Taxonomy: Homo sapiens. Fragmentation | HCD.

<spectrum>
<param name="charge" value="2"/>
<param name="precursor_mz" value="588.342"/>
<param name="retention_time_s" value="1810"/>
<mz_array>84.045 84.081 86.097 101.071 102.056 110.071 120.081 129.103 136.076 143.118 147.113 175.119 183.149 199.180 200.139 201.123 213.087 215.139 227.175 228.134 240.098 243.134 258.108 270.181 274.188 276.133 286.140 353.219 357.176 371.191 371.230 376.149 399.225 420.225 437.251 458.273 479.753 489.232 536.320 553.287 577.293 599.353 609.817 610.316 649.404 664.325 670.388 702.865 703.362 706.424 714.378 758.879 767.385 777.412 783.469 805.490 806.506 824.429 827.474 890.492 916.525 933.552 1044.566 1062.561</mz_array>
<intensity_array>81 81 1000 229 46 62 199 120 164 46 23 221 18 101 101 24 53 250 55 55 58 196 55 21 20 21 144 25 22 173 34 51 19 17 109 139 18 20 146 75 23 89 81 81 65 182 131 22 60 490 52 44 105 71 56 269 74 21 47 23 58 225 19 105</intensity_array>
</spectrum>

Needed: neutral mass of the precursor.
Mass (neutral) 1174.669 Da, computed as (m/z − 1.00728) × 2.

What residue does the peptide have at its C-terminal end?
Arginine [R].

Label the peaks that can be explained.
m/z 84.045: imm E-H2O
m/z 86.097: imm L/I
m/z 101.071: imm Q
m/z 102.056: imm E
m/z 136.076: imm Y
m/z 175.119: y1
m/z 200.139: int QV-CO
m/z 215.139: a2
m/z 228.134: int QV
m/z 240.098: int EQ-H2O
m/z 243.134: b2
m/z 258.108: int EQ
m/z 270.181: int VGL
m/z 274.188: y2
m/z 357.176: int EQV
m/z 371.191: b3
m/z 420.225: y3-NH3
m/z 437.251: y3
m/z 536.320: y4
m/z 649.404: y5
m/z 706.424: y6
m/z 805.490: y7
m/z 916.525: y8-NH3
m/z 933.552: y8

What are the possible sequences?
IEQVGLVYVR
Confidence: 0.99

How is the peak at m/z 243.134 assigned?
m/z 243.134 = b2; the first 2 residues (IE), charge 1+.

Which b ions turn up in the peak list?
b2 and b3.

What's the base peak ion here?
The ion imm L/I accounts for m/z 86.097: the immonium ion of leucine or isoleucine.

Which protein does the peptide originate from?
RNA helicase aquarius (AQR, O60306), residues 584 to 593.